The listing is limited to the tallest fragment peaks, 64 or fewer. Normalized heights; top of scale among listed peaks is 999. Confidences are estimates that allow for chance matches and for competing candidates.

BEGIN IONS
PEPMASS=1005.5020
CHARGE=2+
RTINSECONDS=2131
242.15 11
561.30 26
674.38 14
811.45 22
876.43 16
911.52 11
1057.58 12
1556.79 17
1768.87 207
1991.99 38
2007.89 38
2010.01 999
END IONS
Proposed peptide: IQPDNGGGDVFVHISAVER
Est. probability: 90%
Could also be: none in contention
Chemical formula: C87H136N26O29
Calculated mass: 2008.9967 Da
Precursor error: -3.6 ppm
Matched intensity: 93%
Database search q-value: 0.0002
Protein: Cold shock protein (cspC, D9HP82)
Protein's organism: Caulobacter vibrioides
Observed mass: 2008.989 Da
Residues whose order the peaks leave open: I1-Q2, P3-D4, N5-V10, F11-V12, S15-R19
Fragment ions: y5 at 561.30, y6 at 674.38, y7 at 811.45, y9 at 1057.58, y15 at 1556.79, y17 at 1768.87, b2 at 242.15, precursor at 2010.01

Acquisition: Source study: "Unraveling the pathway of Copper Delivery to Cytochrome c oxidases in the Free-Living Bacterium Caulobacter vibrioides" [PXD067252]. Origin (species): Caulobacter vibrioides NA1000. Cleavage enzyme: trypsin. The peptides were measured on timsTOF Pro.